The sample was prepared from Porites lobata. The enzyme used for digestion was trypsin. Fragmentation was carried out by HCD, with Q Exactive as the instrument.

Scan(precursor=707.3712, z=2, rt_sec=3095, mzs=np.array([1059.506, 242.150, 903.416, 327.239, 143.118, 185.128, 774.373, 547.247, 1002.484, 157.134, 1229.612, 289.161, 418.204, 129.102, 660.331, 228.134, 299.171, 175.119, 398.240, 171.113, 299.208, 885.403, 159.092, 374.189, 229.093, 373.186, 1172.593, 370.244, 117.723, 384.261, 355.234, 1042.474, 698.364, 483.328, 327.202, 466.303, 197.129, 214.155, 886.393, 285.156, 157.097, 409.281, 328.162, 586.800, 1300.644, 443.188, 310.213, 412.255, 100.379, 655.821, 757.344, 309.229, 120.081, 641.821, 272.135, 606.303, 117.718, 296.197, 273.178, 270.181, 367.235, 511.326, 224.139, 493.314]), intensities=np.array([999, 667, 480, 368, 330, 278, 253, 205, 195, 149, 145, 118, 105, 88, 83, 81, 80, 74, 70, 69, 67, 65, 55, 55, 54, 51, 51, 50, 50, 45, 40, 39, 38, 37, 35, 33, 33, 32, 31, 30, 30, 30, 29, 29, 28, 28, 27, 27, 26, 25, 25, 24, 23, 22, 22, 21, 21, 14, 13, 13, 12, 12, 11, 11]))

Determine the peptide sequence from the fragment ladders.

The precursor's neutral mass is 1412.728 Da, given m/z 707.3712 and charge 2+.

y series | from C-terminus | start H2O + H+ (19.018):
y1 175.119: +156.101 = R
y2 289.161: +114.042 = N
y3 418.204: +129.043 = E
y4 547.247: +129.043 = E
y5 660.331: +113.084 = L/I
y6 774.373: +114.042 = N
y7 903.416: +129.043 = E
y8 1002.484: +99.068 = V
y9 1059.506: +57.022 = G
y10 1172.593: +113.087 = L/I
y11 1229.612: +57.019 = G
y12 1300.644: +71.032 = A
Final y -> MH+: 113.09 = L/I

Beginning at a proton (1.007), read the b ions from the N-terminus:
b2 185.128: +184.121 = a gap (could be A + L/I, in either order)
b3 242.150: +57.022 = G
b4 355.234: +113.084 = L/I
b5 412.255: +57.021 = G
b6 511.326: +99.071 = V

LAGIGVENIEENR, calculated mass 1412.726 Da, is the peptide that was matched. Note that the steps do not separate L from I.

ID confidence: 99%
What each peak is: 129.102 is int. GV-CO, 143.118 is int. GI-CO, 157.097 is int. GV, 157.134 is a2, 171.113 is int. GI, 175.119 is y1, 185.128 is b2, 214.155 is a3, 224.139 is b3-H2O, 228.134 is int. NI, 242.150 is b3, 270.181 is int. IGV, 272.135 is y2-NH3, 289.161 is y2, 299.171 is int. AGIG, 327.202 is int. GIGV, 327.239 is a4, 355.234 is b4, 384.261 is a5, 412.255 is b5, 418.204 is y3, 483.328 is a6, 493.314 is b6-H2O, 511.326 is b6, 547.247 is y4, 586.800 is y10++, 606.303 is y11-H2O++, 641.821 is y12-H2O++, 660.331 is y5, 698.364 is parent-H2O++, 757.344 is y6-NH3, 774.373 is y6, 885.403 is y7-H2O, 886.393 is y7-NH3, 903.416 is y7, 1002.484 is y8, 1042.474 is y9-NH3, 1059.506 is y9, 1172.593 is y10, 1229.612 is y11, 1300.644 is y12